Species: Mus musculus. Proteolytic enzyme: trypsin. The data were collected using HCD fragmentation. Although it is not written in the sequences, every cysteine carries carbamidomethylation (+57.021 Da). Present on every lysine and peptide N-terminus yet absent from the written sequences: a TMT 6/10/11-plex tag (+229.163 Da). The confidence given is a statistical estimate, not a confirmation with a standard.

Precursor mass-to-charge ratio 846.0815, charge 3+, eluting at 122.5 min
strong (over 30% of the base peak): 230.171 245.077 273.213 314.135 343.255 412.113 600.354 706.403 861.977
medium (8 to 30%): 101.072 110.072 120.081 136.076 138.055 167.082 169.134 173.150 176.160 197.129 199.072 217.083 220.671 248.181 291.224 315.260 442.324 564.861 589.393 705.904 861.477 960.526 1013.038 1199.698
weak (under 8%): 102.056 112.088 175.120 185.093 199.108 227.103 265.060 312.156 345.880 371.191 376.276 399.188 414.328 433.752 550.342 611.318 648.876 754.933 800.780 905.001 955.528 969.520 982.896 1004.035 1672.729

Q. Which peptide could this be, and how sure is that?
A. LVFPERIDPNPVDSQSTPS[Phospho]E - 98%

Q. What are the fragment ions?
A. 412.113: y3, 343.255: b1, 442.324: b2, 589.393: b3, 1199.698: b8, 600.354: b8++, 648.876: b9++, 705.904: b10++, 861.477: b13++, 905.001: b14++, 217.083: y2-H3PO4, 314.135: y3-H3PO4, 1004.035: b16-NH3++, 315.260: a1, 414.328: a2, 169.134: internal PV-CO, 197.129: internal PV, 199.108: internal TP, 227.103: internal PE, 265.060: internal PS[Phospho], 312.156: internal PVD, 399.188: internal PVDS, 611.318: internal PERID, 101.072: Q immonium, 102.056: E immonium, 112.088: R-NH3 immonium, 120.081: F immonium, 230.171: cleaved tag, 861.977: b13++ isotope

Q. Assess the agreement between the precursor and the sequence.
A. The calculated value is m/z 846.0772, and the resulting error is +5.1 ppm.

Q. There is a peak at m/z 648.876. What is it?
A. The peak at m/z 648.876 is assigned to b9++, which represents the first 9 residues (LVFPERIDP), charge 2+.